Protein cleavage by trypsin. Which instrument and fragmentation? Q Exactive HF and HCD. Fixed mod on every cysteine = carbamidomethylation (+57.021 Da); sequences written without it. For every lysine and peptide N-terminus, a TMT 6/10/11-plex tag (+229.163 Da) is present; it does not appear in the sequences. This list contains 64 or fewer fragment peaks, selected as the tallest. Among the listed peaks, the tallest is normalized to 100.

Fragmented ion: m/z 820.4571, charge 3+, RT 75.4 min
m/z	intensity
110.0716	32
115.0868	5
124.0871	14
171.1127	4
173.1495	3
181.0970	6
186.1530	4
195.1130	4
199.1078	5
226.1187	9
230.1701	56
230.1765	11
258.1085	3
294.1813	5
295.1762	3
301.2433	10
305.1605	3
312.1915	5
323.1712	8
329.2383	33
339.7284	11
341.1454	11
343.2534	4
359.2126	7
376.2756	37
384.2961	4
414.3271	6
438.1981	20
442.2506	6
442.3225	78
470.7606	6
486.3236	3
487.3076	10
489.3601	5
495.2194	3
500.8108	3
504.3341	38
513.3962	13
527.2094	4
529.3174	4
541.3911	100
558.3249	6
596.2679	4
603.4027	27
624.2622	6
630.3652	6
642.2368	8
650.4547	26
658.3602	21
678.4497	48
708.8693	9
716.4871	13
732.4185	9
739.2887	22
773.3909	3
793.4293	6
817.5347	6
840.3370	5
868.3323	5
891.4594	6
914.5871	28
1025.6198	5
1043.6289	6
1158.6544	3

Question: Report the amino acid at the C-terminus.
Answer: Residue: lysine (K).

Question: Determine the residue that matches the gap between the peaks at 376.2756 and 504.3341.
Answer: The residue matching the gap of 128.0585 is glutamine (Q), residue mass 128.0586.

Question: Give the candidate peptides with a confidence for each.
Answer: VLVHPPQDGEDEPTLVQK
ID confidence: 99%

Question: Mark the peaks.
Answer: 110.07 Imm-H | 171.11 internal PT-CO | 181.10 internal PT-H2O | 195.11 internal PP | 199.11 internal PT | 226.12 internal PQ | 230.17 tag ion | 294.18 internal PTL-H2O | 301.24 a1 | 312.19 internal PTL | 323.17 internal PPQ | 329.24 b1 | 339.73 b4^2 | 341.15 internal PQD | 376.28 y1 | 414.33 a2 | 438.20 internal PPQD | 442.32 b2 | 486.32 y2-H2O | 487.31 y2-NH3 | 495.22 internal PPQDG | 500.81 b7^2 | 504.33 y2 | 513.40 a3 | 527.21 internal PQDGE | 541.39 b3 | 558.32 b8^2 | 603.40 y3 | 624.26 internal PPQDGE | 642.24 internal PQDGED | 650.45 a4 | 678.45 b4 | 708.87 b11^2 | 716.49 y4 | 773.39 b12^2 | 817.53 y5 | 891.46 y14^2 | 914.59 y6 | 1025.62 y7-H2O | 1043.63 y7 | 1158.65 y8

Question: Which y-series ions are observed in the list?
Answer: y1, y2, y3, y4, y5, y6, y7, y8 and y14.

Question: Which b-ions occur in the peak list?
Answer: b1, b2, b3, b4, b7, b8, b11 and b12.

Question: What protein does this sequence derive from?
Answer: ATP-dependent Clp protease proteolytic subunit, mitochondrial (CLPP, Q16740), residues 244 to 261.

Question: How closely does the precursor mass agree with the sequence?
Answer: Against the calculated m/z of 820.4564, the error is +0.9 ppm.